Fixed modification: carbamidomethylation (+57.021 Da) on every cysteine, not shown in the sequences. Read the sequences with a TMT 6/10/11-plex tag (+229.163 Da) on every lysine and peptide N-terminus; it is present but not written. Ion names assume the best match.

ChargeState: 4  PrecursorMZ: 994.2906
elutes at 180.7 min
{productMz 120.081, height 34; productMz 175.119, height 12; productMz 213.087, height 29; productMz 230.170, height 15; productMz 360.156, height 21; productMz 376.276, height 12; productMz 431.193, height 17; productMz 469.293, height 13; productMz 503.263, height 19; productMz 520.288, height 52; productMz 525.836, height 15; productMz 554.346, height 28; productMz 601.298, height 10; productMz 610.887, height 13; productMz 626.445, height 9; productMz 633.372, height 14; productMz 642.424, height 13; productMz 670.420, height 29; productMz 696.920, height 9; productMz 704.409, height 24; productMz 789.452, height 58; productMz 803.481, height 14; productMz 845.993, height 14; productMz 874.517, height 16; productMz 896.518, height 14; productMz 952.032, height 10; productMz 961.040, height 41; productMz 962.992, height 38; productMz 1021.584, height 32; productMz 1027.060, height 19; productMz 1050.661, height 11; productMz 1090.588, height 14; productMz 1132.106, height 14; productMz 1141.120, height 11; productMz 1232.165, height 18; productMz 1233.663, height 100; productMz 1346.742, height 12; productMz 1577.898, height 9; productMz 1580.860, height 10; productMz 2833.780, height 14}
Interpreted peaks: y1+ = 175.119; y4+ = 520.288; y5+ = 633.372; y6+ = 704.409; y7+ = 803.481; y8+ = 874.517; y9+ = 1021.584; y11+ = 1233.663; y12+ = 1346.742; y14+ = 1580.860; b5+ = 670.420; b8++ = 469.293; b9+ = 1050.661; b9++ = 525.836; b10++ = 554.346; b11++ = 610.887; b15+ = 1577.898; b15++ = 789.452; b16++ = 845.993; b17++ = 896.518; b18++ = 961.040; b20++ = 1090.588; b21++ = 1141.120; y4-NH3+ = 503.263; b18-H2O++ = 952.032; b21-H2O++ = 1132.106; b23-H2O++ = 1232.165; a5+ = 642.424; int(PD) = 213.087; int(PDF) = 360.156; int(PDFA) = 431.193; int(PDFAVA) = 601.298; imm F = 120.081; cleaved tag = 230.170
Candidates, best first:
#1 RGGAVPIGIGIGNADITEMQTISFIPDFAVAIPTFR, confident, 99%
Molecular formula: C178[13C]4H290N45[15N]O51S
Calculated mass: 3973.1338 Da
Bond coverage: 21 of 35
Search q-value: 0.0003
Source protein: Collagen alpha-3(VI) chain (COL6A3, P12111)
Position in protein: 1157-1192
Neutral mass: 3973.133 Da
Order taken from the database: R1-V5, P6-G8, G12-D15, M19-Q20, S23-F24, P26-D27, P33-F35

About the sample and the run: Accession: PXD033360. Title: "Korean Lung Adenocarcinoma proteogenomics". Biological source: Homo sapiens. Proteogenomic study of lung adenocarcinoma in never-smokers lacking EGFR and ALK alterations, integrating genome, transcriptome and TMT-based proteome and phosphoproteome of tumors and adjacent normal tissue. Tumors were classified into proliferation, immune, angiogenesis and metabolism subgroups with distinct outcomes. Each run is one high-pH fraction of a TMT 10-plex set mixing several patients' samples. Sample details: material: lung tissue; clinical group: never-smoker lung adenocarcinoma without EGFR or ALK alteration; extract: tryptic peptides, high-pH reversed-phase fraction, global proteome; fraction: 18. For digestion, trypsin was used. How were the spectra acquired? On Q Exactive, using HCD.